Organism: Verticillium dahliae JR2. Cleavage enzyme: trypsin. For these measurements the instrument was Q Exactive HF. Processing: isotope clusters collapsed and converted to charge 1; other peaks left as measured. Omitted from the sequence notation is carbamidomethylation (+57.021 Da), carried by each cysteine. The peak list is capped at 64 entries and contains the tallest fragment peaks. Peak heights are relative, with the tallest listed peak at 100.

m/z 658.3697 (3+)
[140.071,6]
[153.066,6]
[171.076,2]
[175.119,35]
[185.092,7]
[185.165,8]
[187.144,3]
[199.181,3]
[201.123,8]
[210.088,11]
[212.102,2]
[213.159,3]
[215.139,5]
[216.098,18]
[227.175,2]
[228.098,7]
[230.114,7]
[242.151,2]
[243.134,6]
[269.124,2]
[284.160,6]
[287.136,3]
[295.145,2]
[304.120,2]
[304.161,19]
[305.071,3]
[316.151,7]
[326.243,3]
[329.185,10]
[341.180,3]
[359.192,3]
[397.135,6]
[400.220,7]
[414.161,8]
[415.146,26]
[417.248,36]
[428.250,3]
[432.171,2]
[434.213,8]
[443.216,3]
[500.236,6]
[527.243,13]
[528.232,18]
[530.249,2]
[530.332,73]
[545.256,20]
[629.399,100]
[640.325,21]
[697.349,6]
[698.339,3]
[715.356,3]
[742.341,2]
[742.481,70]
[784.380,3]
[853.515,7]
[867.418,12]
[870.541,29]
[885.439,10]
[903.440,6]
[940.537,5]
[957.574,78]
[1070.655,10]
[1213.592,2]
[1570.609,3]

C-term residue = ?
R, arginine.

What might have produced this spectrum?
{"QTSDLIGSTLSQLVILER": "99%"}

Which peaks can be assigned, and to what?
y1 = 175.119, LV-CO internal = 185.165, TL-CO internal = 187.144, LI-CO internal = 199.181, LS internal = 201.123, b2-H2O = 212.102, LV internal = 213.159, TL internal = 215.139, SQ internal = 216.098, LI internal = 227.175, b2 = 230.114, QL internal = 242.151, LE internal = 243.134, y2-NH3 = 287.136, y2 = 304.161, SDL internal = 316.151, LVI internal = 326.243, IGST internal = 359.192, y3-NH3 = 400.220, b4-H2O = 414.161, b4-NH3 = 415.146, y3 = 417.248, SQLV internal = 428.250, b4 = 432.171, b5-H2O = 527.243, b5-NH3 = 528.232, y4 = 530.332, b5 = 545.256, y5 = 629.399, b6-H2O = 640.325, b7-H2O = 697.349, b7-NH3 = 698.339, b7 = 715.356, y6 = 742.481, b8-H2O = 784.380, y7-NH3 = 853.515, y7 = 870.541, b9-H2O = 885.439, b9 = 903.440, y8-NH3 = 940.537, y8 = 957.574, y9 = 1070.655, b12-H2O = 1213.592